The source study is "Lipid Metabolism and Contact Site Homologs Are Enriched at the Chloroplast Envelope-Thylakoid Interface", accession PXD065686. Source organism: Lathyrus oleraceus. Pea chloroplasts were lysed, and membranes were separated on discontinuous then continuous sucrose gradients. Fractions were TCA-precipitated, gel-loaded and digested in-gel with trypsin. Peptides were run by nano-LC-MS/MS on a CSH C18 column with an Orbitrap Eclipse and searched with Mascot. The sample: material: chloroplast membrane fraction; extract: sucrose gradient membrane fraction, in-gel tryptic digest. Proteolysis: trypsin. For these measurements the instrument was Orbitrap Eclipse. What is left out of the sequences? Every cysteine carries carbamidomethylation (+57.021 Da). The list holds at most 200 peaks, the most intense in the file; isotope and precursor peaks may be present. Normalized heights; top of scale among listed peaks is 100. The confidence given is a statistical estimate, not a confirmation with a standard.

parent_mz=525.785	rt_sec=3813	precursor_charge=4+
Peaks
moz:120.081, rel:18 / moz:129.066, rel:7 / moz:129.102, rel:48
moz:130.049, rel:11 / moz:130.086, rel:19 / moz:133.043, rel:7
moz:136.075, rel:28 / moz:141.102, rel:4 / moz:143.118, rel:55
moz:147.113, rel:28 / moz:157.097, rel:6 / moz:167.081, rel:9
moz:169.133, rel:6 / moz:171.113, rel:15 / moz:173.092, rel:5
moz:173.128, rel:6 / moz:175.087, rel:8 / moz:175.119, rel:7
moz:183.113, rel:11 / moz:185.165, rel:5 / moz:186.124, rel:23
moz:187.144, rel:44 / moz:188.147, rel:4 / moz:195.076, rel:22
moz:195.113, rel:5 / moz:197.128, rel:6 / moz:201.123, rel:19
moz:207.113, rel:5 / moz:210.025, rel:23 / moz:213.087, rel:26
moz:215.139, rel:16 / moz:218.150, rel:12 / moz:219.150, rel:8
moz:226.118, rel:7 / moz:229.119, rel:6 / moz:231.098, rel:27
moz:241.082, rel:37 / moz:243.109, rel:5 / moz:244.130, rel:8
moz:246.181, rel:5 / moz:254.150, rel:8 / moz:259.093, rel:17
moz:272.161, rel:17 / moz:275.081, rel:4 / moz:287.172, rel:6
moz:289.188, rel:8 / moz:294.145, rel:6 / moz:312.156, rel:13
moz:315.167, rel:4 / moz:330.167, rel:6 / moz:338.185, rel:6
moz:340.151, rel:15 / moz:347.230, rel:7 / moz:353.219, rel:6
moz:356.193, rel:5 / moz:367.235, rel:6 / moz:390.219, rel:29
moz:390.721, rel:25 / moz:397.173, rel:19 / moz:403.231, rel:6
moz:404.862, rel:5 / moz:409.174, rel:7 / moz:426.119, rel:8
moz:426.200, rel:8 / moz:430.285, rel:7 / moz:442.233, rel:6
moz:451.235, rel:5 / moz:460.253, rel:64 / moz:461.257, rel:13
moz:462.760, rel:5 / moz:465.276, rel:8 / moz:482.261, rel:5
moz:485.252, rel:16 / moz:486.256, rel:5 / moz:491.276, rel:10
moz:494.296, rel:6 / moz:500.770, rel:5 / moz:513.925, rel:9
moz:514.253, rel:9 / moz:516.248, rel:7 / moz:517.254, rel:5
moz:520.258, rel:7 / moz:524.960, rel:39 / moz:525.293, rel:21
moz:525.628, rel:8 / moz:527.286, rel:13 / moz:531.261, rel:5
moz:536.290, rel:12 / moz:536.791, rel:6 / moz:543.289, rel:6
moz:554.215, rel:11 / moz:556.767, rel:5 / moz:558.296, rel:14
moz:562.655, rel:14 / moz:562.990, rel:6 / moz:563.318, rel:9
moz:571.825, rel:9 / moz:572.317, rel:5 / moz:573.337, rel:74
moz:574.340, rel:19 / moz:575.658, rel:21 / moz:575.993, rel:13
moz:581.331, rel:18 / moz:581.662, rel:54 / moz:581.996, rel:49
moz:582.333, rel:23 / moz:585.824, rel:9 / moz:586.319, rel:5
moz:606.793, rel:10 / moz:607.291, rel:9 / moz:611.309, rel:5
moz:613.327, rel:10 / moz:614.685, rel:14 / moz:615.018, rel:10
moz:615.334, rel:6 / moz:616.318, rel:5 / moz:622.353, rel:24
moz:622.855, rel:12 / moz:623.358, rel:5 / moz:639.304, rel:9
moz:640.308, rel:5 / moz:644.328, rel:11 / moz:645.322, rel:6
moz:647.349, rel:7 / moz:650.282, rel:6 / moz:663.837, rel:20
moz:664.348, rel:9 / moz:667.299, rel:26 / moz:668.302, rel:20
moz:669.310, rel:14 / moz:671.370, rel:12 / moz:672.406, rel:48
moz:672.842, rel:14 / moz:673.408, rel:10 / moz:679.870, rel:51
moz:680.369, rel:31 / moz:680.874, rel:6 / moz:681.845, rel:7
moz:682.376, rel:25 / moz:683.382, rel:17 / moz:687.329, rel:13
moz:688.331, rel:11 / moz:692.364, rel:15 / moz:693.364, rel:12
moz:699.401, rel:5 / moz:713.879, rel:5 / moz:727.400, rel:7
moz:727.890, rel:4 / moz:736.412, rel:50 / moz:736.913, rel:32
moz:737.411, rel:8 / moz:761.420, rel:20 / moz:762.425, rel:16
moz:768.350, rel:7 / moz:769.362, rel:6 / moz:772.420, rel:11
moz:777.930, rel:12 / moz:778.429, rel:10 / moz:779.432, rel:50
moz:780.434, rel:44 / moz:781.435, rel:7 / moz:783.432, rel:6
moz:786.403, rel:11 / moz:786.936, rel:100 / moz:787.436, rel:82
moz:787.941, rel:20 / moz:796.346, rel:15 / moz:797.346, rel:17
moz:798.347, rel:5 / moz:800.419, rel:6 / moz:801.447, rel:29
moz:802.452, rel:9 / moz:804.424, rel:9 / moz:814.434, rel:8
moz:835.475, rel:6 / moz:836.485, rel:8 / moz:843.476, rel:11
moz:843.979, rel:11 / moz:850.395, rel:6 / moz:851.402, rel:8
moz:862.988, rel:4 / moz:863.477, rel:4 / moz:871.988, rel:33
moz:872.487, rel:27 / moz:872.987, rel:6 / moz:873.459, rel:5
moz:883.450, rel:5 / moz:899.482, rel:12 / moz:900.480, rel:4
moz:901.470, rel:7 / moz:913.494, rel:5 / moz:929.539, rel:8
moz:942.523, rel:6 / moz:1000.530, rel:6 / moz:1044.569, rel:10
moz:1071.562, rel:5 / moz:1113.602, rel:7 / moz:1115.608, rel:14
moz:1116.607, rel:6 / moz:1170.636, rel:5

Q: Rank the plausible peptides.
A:
#1 EEVGLTLDKADKEVLGNAAK (very strong)

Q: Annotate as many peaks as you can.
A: [(147.113, "y1"), (218.150, "y2"), (289.188, "y3"), (403.231, "y4"), (460.253, "y5"), (573.337, "y6"), (287.172, "y6(2+)"), (672.406, "y7"), (801.447, "y8"), (929.539, "y9"), (465.276, "y9(2+)"), (1044.569, "y10"), (1115.608, "y11"), (622.353, "y12(2+)"), (679.870, "y13(2+)"), (736.412, "y14(2+)"), (491.276, "y14(3+)"), (786.936, "y15(2+)"), (843.476, "y16(2+)"), (562.655, "y16(3+)"), (871.988, "y17(2+)"), (581.662, "y17(3+)"), (614.685, "y18(3+)"), (259.093, "b2"), (129.102, "y1-H2O"), (130.086, "y1-NH3"), (201.123, "y2-NH3"), (272.161, "y3-NH3"), (783.432, "y8-H2O"), (727.400, "y14-H2O(2+)"), (777.930, "y15-H2O(2+)"), (862.988, "y17-H2O(2+)"), (863.477, "y17-NH3(2+)"), (241.082, "b2-H2O"), (340.151, "b3-H2O"), (397.173, "b4-H2O"), (611.309, "b6-H2O"), (231.098, "a2"), (330.167, "a3"), (143.118, "int(GL-CO)"), (157.097, "int(VG)"), (171.113, "int(GL)"), (187.144, "int(LT-CO)"), (197.128, "int(LT-H2O)"), (215.139, "int(LT)"), (229.119, "int(EV)"), (243.109, "int(GNA)"), (244.130, "int(DK)"), (315.167, "int(DKA)"), (356.193, "int(LGNA)"), (188.147, "int(LT-CO)+i"), (461.257, "y5+i"), (562.990, "y16(3+)+i"), (574.340, "y6+i"), (581.996, "y17(3+)+i"), (582.333, "y17(3+)+2i"), (615.018, "y18(3+)+i"), (622.855, "y12(2+)+i"), (623.358, "y12(2+)+2i"), (673.408, "y7+i"), (680.369, "y13(2+)+i"), (680.874, "y13(2+)+2i"), (736.913, "y14(2+)+i"), (737.411, "y14(2+)+2i"), (778.429, "y15-H2O(2+)+i"), (787.436, "y15(2+)+i"), (787.941, "y15(2+)+2i"), (802.452, "y8+i"), (843.979, "y16(2+)+i"), (872.487, "y17(2+)+i"), (872.987, "y17(2+)+2i"), (1116.607, "y11+i")]

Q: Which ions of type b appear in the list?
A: b2.

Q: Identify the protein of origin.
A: RuBisCO large subunit-binding protein subunit beta, chloroplastic (P08927, Pisum sativum), residues 351 to 370.